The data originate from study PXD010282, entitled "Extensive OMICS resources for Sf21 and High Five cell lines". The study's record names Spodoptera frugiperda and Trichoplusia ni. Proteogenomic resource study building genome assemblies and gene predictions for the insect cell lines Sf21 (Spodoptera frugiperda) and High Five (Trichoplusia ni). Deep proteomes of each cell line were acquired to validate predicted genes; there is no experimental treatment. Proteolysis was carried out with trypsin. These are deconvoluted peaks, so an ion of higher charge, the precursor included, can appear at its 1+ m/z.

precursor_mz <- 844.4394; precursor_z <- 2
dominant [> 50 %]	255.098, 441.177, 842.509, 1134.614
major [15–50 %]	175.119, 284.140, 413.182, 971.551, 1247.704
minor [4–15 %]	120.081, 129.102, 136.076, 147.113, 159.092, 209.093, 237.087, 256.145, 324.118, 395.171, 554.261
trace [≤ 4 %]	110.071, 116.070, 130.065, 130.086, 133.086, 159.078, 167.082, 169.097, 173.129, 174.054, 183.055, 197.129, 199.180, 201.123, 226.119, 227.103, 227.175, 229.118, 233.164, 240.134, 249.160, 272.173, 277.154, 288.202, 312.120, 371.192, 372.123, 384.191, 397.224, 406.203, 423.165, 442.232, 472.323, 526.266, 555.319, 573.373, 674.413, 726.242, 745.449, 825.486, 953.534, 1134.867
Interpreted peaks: 175.119 y1+ +R; 288.202 y2+ +L; 472.323 y4+ +AL; 573.373 y5+ +T; 674.413 y6+ +T; 745.449 y7+ +A; 842.509 y8+ +P; 971.551 y9+ +E; 1134.614 y10+ +Y; 1247.704 y11+ +L; 255.098 b2+ +(fo)-EP; 441.177 b3+ +W; 554.261 b4+ +L; 825.486 y8-NH3+; 953.534 y9-H2O+; 237.087 b2-H2O+; 423.165 b3-H2O+; 227.103 a2+; 413.182 a3+; 526.266 a4+; 169.097 internal PA; 199.180 internal LL-CO; 227.175 internal LL; 249.160 internal LY-CO; 256.145 internal PW-CO; 277.154 internal LY; 284.140 internal PW; 371.192 internal PATT; 397.224 internal PWL; 442.232 internal PATTA; 136.076 imm. Y; 159.092 imm. W
Candidates, best first:
1) (fo)-EPWLYEPATTALLR | 90%
Modified residues: formylation on the N-terminus | Calculated mass: 1686.8617 Da | Precursor mass error: +1.5 ppm | Share of listed intensity explained: 86% | Cleavages seen: 11 of 13 | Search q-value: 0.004 | Observed mass: 1686.864 Da | Residues the ladder does not order: E1-P2, A11-L12